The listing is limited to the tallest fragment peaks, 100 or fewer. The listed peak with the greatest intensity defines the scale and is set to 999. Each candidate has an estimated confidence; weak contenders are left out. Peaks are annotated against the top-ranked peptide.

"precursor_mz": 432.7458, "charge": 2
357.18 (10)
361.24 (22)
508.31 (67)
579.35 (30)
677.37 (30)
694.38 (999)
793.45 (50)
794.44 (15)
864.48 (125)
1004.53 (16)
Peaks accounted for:
y(2)+ +K(hib)K: 361.24
y(3)+ +F: 508.31
y(4)+ +A: 579.35
y(5)+ +D: 694.38
y(6)+ +V: 793.45
b(4)+: 357.18
precursor+: 864.48
Sequence: AVDAFK(hib)K
Certainty: probable, 85%
Alternative assignments: AVDAFKK(hib), unlikely, 5%
The doubt is over which residue is modified.
Mass error: +2.1 ppm | Share of listed intensity explained: 96% | Backbone bonds with an ion: 5 of 6 | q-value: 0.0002 | Organism: Mus musculus | Residues the ladder does not order: K6-K7

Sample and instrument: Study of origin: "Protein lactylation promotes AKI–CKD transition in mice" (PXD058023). Species of origin: Mus musculus. Sample conditions: material: kidney. Digest: trypsin. Run on timsTOF Pro. The software merged each recognised isotope cluster into one peak at charge 1.